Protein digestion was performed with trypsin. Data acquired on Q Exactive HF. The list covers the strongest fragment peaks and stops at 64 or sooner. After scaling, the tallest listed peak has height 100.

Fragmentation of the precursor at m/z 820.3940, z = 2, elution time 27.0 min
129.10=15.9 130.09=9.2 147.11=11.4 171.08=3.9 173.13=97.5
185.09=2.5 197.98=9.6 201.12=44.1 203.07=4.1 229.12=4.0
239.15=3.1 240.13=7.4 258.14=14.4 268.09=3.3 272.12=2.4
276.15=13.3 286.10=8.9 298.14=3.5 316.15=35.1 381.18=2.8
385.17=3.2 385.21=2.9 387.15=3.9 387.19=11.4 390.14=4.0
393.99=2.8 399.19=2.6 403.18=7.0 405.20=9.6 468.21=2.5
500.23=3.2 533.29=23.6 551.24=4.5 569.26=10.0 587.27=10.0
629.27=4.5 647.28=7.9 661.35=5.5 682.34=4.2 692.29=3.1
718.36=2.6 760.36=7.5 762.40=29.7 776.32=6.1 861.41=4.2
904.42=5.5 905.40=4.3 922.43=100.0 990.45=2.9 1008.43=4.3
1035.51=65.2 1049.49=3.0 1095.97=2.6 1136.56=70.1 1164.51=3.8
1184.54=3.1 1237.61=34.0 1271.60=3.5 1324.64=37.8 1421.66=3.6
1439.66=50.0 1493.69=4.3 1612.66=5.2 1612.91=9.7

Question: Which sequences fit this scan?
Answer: SLDSTTLC(+57.02)TQKEEK
Reliability: near certain, 99%

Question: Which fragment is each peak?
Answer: 129.10 = y1-H2O, 130.09 = y1-NH3, 147.11 = y1, 173.13 = a2, 201.12 = b2, 203.07 = internal-DS, 229.12 = internal-LD, 258.14 = y2-H2O, 276.15 = y2, 298.14 = b3-H2O, 316.15 = b3, 385.17 = b4-H2O, 387.19 = y3-H2O, 390.14 = internal-C(+57.02)TQ, 403.18 = b4, 405.20 = y3, 533.29 = y4, 587.27 = b6-H2O, 661.35 = y5, 718.36 = b7, 762.40 = y6, 904.42 = y7-H2O, 905.40 = y7-NH3, 922.43 = y7, 1035.51 = y8, 1136.56 = y9, 1237.61 = y10, 1324.64 = y11, 1421.66 = y12-H2O, 1439.66 = y12, 1493.69 = b13

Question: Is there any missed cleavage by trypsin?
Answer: Missed cleavages: 1; C-terminal to K11.

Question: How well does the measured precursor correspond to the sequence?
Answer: The computed m/z is 820.3958; the error is therefore -2.2 ppm.